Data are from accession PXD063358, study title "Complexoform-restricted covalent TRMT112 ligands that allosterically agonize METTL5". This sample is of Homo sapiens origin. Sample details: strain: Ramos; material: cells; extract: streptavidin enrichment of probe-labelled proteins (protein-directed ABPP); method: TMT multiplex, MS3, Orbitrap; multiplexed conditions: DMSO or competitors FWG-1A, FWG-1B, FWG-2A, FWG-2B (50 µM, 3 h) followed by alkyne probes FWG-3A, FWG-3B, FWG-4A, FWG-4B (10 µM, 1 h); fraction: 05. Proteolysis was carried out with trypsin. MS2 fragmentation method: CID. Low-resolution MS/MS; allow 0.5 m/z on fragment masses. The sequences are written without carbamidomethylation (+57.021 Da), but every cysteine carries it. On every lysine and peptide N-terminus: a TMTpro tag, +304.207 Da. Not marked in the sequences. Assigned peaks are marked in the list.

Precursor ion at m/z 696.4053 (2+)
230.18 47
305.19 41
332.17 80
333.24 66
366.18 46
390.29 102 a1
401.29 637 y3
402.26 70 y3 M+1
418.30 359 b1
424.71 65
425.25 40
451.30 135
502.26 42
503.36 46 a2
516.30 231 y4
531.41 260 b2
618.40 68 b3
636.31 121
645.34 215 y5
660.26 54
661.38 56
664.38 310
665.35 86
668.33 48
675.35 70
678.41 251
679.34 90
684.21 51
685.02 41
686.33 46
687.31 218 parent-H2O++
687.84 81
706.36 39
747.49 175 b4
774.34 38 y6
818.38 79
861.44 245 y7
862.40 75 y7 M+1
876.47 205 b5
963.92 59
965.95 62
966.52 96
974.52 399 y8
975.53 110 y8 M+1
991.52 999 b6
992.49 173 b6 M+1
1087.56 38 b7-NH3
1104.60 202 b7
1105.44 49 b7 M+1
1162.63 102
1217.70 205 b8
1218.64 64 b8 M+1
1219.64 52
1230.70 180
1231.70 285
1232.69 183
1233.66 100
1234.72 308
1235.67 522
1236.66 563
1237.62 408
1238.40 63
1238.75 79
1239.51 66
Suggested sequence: LISEEDLLR
Confidence in the match: 99%
Modifications: only the fixed ones | Protein: Myc proto-oncogene protein (MYC, P01106) | Protein positions: 428-436